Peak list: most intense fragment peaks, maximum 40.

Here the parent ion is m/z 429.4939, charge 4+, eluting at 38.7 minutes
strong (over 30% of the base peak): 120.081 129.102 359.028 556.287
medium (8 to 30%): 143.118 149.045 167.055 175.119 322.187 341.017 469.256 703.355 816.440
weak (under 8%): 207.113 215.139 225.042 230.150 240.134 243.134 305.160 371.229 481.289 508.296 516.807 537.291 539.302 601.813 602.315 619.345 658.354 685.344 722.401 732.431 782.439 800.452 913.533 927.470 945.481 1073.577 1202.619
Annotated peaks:
mz,ion
120.081,imm(F)
143.118,a2
175.119,y1
215.139,int. IE-CO
230.150,int. TK
243.134,int. IE
305.160,y2-NH3
322.187,y2
371.229,int. KIE
469.256,y3
537.291,y8++
539.302,y13+++
556.287,y4
601.813,y9++
602.315,y9++ isotope
658.354,y10++
685.344,y5-H2O
703.355,y5
722.401,y11++
816.440,y6
927.470,y7-H2O
945.481,y7
1073.577,y8
1202.619,y9
ID: VATKIEKELFSFFR
Match confidence: confident
PTMs: none
Elemental formula: C82H127N19O21
Error: +0.6 ppm
Intensity explained: 51%
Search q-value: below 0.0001
Neutral mass: 1713.946 Da
Stretches of unproven order: A2-T3

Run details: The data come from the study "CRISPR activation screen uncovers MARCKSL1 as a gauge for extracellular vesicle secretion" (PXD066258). The sample comes from Homo sapiens. Protease: trypsin. Acquired with HCD fragmentation.